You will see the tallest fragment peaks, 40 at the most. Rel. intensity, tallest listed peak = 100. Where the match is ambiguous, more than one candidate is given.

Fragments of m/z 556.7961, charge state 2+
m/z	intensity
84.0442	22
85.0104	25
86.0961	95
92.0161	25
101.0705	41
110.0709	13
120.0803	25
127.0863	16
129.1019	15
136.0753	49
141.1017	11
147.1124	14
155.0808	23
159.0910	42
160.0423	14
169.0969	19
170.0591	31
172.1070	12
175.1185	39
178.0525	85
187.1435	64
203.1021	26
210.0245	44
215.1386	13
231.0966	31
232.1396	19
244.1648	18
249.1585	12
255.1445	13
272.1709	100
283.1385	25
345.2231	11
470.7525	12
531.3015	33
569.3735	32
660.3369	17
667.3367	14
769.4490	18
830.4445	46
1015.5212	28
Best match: PGQGLEWIGR
Confidence: 99%
Calculated mass: 1111.5774 Da
Precursor error: +0.2 ppm
Cleavages seen: 8 of 9
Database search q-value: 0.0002
Neutral mass: 1111.578 Da
Assigned peaks: 175.1185 -> y1; 232.1396 -> y2; 345.2231 -> y3; 531.3015 -> y4; 660.3369 -> y5; 830.4445 -> y7; 1015.5212 -> y9; 155.0808 -> b2; 283.1385 -> b3; 470.7525 -> y8-H2O^2; 127.0863 -> a2; 255.1445 -> a3; 84.0442 -> imm E-H2O; 86.0961 -> imm L/I; 101.0705 -> imm Q; 159.0910 -> imm W

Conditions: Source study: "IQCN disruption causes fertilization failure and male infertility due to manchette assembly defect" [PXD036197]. The sample originates from Mus musculus. Experimental condition: strain: C57BL/6J; material: testis; time: 8 weeks of age; extract: calmodulin immunoprecipitation eluate. Protein digestion was performed with trypsin. Analysis was carried out on Q Exactive HF. Fragments with a clear isotope pattern were recalculated as singly charged ions.